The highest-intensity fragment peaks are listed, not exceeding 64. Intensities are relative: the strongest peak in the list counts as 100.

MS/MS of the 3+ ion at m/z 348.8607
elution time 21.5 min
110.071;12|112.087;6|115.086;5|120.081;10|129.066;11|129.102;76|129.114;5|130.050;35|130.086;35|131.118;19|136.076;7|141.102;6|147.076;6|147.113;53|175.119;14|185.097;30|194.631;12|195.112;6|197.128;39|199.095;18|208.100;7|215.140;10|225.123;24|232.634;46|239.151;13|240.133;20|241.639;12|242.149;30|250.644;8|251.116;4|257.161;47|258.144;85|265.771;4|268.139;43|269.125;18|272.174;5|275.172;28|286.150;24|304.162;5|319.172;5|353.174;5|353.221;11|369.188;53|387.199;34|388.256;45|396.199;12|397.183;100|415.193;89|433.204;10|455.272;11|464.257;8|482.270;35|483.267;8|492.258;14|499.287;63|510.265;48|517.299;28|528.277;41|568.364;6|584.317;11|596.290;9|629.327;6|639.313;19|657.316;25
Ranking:
1) ERELELQK [very strong, 99%]
Formula: C44H77N13O16; Calculated mass: 1043.5611 Da; Error: -0.8 ppm; Matched intensity: 64%; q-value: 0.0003; Measured neutral mass: 1043.560 Da; Order not shown by the fragments: E1-R2
Peak assignments:
110.071;12 "none"|112.087;6 "imm R-17"|115.086;5 "none"|120.081;10 "none"|129.066;11 "none"|129.102;76 "y1-18"|129.114;5 "imm R"|130.050;35 "none"|130.086;35 "y1-17"|131.118;19 "none"|136.076;7 "none"|141.102;6 "none"|147.076;6 "none"|147.113;53 "y1"|175.119;14 "none"|185.097;30 "none"|194.631;12 "y3^2"|195.112;6 "none"|197.128;39 "none"|199.095;18 "b3-18^2"|208.100;7 "b3^2"|215.140;10 "none"|225.123;24 "none"|232.634;46 "none"|239.151;13 "none"|240.133;20 "none"|241.639;12 "none"|242.149;30 "internal LQ"|250.644;8 "none"|251.116;4 "none"|257.161;47 "y2-18"|258.144;85 "y2-17"|265.771;4 "none"|268.139;43 "b2-18"|269.125;18 "b2-17"|272.174;5 "none"|275.172;28 "y2"|286.150;24 "b2"|304.162;5 "none"|319.172;5 "none"|353.174;5 "none"|353.221;11 "none"|369.188;53 "none"|387.199;34 "a3"|388.256;45 "y3"|396.199;12 "none"|397.183;100 "b3-18"|415.193;89 "b3"|433.204;10 "none"|455.272;11 "none"|464.257;8 "none"|482.270;35 "none"|483.267;8 "none"|492.258;14 "none"|499.287;63 "y4-18"|510.265;48 "b4-18"|517.299;28 "y4"|528.277;41 "b4"|568.364;6 "none"|584.317;11 "none"|596.290;9 "none"|629.327;6 "a5"|639.313;19 "b5-18"|657.316;25 "b5"

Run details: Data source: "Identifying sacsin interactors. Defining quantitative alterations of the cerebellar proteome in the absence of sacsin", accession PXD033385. Species listed for the study: Homo sapiens and Mus musculus. Recorded for this sample: strain: C57BL/6; material: cerebellum; genotype: Sacs knockout; extract: whole tissue lysate (8 M urea); method: Orbitrap Exploris 480. Proteins were subjected to digestion with trypsin. Fragmentation was done with HCD.